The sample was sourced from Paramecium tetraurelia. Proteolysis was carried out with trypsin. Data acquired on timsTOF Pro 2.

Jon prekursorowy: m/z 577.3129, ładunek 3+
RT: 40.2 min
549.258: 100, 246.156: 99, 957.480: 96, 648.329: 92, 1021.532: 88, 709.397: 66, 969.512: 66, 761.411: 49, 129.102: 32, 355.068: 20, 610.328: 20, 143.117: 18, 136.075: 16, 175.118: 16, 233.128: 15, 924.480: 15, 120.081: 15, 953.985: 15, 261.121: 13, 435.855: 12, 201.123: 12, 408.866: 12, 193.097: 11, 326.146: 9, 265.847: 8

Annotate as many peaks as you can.
y5 = 549.258, y2 = 246.156, y6 = 648.329, y9 = 1021.532, b7 = 709.397, b9 = 969.512, y7 = 761.411, b6 = 610.328, immonium Y = 136.075, y1 = 175.118, int(PY-CO) = 233.128, y8 = 924.480, int(PY) = 261.121, int(VT) = 201.123, int(PNN) = 326.146

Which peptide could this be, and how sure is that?
KVGPNNVPYIVTSDAR, very strong, 99%

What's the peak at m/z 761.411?
The ion at m/z 761.411 is y7, corresponding to the last 7 residues (IVTSDAR), charge 1+.

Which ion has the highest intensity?
That peak, m/z 549.258, is y5: the last 5 residues (TSDAR), charge 1+.